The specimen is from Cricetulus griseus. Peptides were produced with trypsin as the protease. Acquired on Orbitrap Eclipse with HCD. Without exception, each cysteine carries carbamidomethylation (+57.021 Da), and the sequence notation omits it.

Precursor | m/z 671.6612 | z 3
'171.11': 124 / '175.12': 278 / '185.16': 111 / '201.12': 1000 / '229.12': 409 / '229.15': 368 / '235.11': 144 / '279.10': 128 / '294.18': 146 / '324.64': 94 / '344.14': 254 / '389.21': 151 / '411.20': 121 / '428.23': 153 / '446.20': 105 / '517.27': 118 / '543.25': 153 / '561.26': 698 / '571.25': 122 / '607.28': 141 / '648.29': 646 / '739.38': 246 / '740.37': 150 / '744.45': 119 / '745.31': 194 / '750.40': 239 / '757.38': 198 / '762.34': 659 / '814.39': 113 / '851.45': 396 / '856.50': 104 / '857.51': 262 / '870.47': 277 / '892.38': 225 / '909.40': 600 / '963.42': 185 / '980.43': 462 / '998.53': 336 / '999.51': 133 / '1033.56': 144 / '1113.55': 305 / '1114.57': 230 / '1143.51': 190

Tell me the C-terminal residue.
Arginine [R].

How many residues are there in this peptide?
Length: 17 residues.

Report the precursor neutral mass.
The neutral mass is 2011.962 Da, from (m/z − 1.00728) × 3.

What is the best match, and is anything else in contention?
  QWLIDTLYAFNSGDVDR	99%

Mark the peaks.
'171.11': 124 none / '175.12': 278 y1+ / '185.16': 111 none / '201.12': 1000 internal ID-CO / '229.12': 409 internal ID / '229.15': 368 none / '235.11': 144 internal YA / '279.10': 128 none / '294.18': 146 none / '324.64': 94 none / '344.14': 254 none / '389.21': 151 y3+ / '411.20': 121 b3-NH3+ / '428.23': 153 b3+ / '446.20': 105 y8-H2O++ / '517.27': 118 none / '543.25': 153 y5-H2O+ / '561.26': 698 y5+ / '571.25': 122 none / '607.28': 141 none / '648.29': 646 y6+ / '739.38': 246 b6-H2O+ / '740.37': 150 b6-NH3+ / '744.45': 119 none / '745.31': 194 y7-NH3+ / '750.40': 239 none / '757.38': 198 b6+ / '762.34': 659 y7+ / '814.39': 113 none / '851.45': 396 none / '856.50': 104 none / '857.51': 262 none / '870.47': 277 b7+ / '892.38': 225 y8-NH3+ / '909.40': 600 y8+ / '963.42': 185 y9-NH3+ / '980.43': 462 y9+ / '998.53': 336 none / '999.51': 133 none / '1033.56': 144 none / '1113.55': 305 none / '1114.57': 230 none / '1143.51': 190 y10+

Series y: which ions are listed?
y1, y3, y5, y6, y7, y8, y9 and y10.